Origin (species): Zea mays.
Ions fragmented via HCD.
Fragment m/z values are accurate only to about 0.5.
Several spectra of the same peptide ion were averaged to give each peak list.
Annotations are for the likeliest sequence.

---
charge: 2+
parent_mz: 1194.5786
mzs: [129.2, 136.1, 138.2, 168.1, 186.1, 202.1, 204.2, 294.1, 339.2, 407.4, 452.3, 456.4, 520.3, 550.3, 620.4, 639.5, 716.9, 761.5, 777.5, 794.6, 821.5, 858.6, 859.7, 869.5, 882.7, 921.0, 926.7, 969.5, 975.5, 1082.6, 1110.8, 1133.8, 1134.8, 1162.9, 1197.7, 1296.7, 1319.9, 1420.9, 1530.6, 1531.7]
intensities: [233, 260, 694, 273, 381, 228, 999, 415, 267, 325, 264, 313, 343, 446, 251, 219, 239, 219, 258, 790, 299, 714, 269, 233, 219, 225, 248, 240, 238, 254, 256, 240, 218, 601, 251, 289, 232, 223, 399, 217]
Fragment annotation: 129.2 y1-H2O | 202.1 b2 | 294.1 y2 | 407.4 y3 | 520.3 y4 | 550.3 b5 | 761.5 y6 | 777.5 b7 | 858.6 y7 | 859.7 y7 isotope | 1110.8 y9 | 1197.7 y10 | 1296.7 y11 | 1530.6 b14 | 1531.7 b14 isotope
Rank 1: NSSNFLNDEAVSHDPQILLM[Oxidation]K
Certainty: 99%
Molecular formula: C102H162N28O36S
Explained intensity: 37%